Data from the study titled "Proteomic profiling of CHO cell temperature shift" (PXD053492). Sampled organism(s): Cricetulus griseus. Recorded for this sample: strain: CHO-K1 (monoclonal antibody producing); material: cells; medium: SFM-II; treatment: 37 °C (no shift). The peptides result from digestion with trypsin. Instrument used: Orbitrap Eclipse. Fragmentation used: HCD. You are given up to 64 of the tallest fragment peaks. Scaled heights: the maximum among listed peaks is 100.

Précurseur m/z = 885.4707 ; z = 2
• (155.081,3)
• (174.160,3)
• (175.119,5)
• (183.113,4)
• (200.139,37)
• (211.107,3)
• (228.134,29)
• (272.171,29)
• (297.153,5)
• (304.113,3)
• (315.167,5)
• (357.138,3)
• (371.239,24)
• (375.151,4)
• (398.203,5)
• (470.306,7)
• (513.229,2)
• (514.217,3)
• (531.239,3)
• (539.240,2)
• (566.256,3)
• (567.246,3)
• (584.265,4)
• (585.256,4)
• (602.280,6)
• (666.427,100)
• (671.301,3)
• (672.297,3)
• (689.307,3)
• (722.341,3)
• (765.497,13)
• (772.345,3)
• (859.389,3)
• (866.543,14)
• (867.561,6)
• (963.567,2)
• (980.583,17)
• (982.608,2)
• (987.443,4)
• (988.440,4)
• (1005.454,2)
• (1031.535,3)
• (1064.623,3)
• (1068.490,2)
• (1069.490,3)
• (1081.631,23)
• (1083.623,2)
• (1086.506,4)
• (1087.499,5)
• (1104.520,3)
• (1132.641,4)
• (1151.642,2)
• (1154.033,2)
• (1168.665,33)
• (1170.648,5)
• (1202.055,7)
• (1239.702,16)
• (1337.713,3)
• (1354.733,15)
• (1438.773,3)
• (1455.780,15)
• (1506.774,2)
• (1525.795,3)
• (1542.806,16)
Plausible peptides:
  NLSTDASTNTVPVVVPR (99%)
Mods: none
Theoretical neutral mass: 1768.9319 Da
Precursor error: -2.9 ppm
Cleavages seen: 14 of 16
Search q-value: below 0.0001
Observed mass: 1768.927 Da
Stretches of unproven order: N1-L2, P12-V13
Peak identities: y1 (175.119); a2 (200.139); b2-NH3 (211.107); b2 (228.134); y2 (272.171); b3-H2O (297.153); STD internal (304.113); b3 (315.167); y3 (371.239); STDA internal (375.151); b4-H2O (398.203); y4 (470.306); b5-H2O (513.229); b5-NH3 (514.217); b5 (531.239); b6-H2O (584.265); b6-NH3 (585.256); b6 (602.280); y6 (666.427); b7-H2O (671.301); b7 (689.307); y7 (765.497); b8-H2O (772.345); y8 (866.543); y9-NH3 (963.567); y9 (980.583); b10-H2O (987.443); b10-H2O M+1 (988.440); b10 (1005.454); y10 (1081.631); b11-H2O (1086.506); b11 (1104.520); y11-NH3 (1151.642); y11 (1168.665); y12 (1239.702); y13-NH3 (1337.713); y13 (1354.733); y14 (1455.780); y15-NH3 (1525.795); y15 (1542.806)